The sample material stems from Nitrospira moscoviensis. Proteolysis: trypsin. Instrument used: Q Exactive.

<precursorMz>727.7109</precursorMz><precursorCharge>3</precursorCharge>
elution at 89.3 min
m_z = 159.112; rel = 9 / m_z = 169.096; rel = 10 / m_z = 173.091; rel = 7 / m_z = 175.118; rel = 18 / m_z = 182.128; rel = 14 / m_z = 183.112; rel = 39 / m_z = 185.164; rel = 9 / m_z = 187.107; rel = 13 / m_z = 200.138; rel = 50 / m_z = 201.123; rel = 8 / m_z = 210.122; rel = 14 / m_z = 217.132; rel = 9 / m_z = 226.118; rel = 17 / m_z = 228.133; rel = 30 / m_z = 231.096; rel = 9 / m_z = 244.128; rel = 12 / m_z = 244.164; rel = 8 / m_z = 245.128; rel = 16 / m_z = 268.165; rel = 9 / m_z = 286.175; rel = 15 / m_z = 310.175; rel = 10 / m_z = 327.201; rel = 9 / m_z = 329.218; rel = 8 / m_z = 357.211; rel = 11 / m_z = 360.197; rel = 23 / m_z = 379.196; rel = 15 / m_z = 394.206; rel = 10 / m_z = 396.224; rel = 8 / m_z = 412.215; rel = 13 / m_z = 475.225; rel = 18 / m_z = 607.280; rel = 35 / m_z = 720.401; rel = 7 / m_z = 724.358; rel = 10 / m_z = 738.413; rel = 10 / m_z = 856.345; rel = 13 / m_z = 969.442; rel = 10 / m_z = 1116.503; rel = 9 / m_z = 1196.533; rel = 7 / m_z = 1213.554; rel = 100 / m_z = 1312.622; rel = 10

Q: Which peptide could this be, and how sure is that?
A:
1. QVVSVATALVPFLEHDDANR | near certain, 99%

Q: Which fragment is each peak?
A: 159.11: int. VS-CO | 169.10: int. VS-H2O | 173.09: int. AT | 175.12: y1 | 187.11: int. VS | 200.14: a2 | 210.12: b2-H2O | 217.13: int. PF-CO | 226.12: int. ATA-H2O | 228.13: b2 | 244.13: int. ATA | 245.13: int. PF | 268.17: int. VVS-H2O | 286.18: int. VVS | 310.18: b3-NH3 | 327.20: b3 | 357.21: int. VSVA | 360.20: y3 | 396.22: b4-H2O | 475.23: y4 | 607.28: y10^2+ | 738.41: b8-H2O | 856.35: y7 | 969.44: y8 | 1116.50: y9 | 1196.53: y10-NH3 | 1213.55: y10 | 1312.62: y11

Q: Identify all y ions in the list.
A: y1, y3, y4, y7, y8, y9, y10 and y11.

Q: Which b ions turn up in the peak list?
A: b2 and b3.

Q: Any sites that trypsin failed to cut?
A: None present.